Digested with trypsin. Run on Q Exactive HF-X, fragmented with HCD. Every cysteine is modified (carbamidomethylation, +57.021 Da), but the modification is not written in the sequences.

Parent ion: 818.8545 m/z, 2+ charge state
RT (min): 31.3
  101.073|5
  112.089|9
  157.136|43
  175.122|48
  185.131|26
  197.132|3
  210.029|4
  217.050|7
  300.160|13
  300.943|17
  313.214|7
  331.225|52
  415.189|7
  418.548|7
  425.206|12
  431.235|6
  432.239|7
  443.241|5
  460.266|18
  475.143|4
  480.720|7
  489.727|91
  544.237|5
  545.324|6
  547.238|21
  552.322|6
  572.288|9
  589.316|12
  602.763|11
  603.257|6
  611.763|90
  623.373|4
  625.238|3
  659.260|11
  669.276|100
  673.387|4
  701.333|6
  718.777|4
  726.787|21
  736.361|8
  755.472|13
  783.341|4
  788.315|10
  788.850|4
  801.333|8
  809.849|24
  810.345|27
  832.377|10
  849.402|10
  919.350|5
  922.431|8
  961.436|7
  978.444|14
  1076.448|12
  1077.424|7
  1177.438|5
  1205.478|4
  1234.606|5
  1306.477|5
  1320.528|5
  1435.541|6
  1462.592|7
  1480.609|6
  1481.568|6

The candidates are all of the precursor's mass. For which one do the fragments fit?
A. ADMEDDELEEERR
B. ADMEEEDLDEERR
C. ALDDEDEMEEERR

C fits best.

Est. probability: 99%
Peaks accounted for: R-NH3 immonium = 112.089, a2 = 157.136, y1 = 175.122, b2 = 185.131, b3 = 300.160, y2-H2O = 313.214, y2 = 331.225, b4 = 415.189, y6++ = 425.206, y3-NH3 = 443.241, y3 = 460.266, y7-H2O++ = 480.720, y7++ = 489.727, b5 = 544.237, y8++ = 547.238, y4-NH3 = 572.288, y4 = 589.316, y9-H2O++ = 602.763, y9++ = 611.763, b6 = 659.260, y10++ = 669.276, y5-NH3 = 701.333, y11++ = 726.787, y12++ = 783.341, b7 = 788.315, parent-H2O++ = 809.849, parent-NH3++ = 810.345, y6-NH3 = 832.377, y6 = 849.402, b8 = 919.350, y7 = 978.444, y8-NH3 = 1076.448, b10 = 1177.438, b11 = 1306.477, y10-NH3 = 1320.528, y11-NH3 = 1435.541, b12 = 1462.592